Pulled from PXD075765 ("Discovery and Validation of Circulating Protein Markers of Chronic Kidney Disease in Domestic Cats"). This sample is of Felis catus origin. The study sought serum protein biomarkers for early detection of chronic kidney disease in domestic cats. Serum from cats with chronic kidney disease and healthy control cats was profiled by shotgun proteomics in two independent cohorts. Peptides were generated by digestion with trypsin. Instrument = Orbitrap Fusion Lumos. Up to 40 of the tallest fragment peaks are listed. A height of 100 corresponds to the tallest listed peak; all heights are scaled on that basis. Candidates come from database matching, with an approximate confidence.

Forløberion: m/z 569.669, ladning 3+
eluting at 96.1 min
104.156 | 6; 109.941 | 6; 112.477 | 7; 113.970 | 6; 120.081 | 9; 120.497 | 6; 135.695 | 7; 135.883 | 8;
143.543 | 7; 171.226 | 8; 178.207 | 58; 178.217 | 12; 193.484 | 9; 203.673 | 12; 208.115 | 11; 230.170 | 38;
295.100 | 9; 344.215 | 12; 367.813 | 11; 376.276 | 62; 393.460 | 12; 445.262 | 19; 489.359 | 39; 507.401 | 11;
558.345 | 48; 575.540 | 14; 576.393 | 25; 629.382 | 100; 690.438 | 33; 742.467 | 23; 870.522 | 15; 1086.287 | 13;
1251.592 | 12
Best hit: [TMT6plex]-NTLALQM[Oxidation]NSLK[TMT6plex], 0.99
Modified residues: a TMT 6/10/11-plex tag on the N-terminus, oxidation on M7 and a TMT 6/10/11-plex tag on K11
Elemental formula: C68[13C]8H133N17[15N]2O22S
Calculated mass: 1705.9802 Da
Matched intensity: 62%
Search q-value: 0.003
Protein: IgH variable region (A0A291NGZ5)
Protein positions: 96-106
Neutral mass: 1705.985 Da
Ion assignments:
intact tag: 230.17
b1: 344.22
y1: 376.28
b2: 445.26
y2: 489.36
b3: 558.35
y3: 576.39
b4: 629.38
y4: 690.44
b5: 742.47
b6: 870.52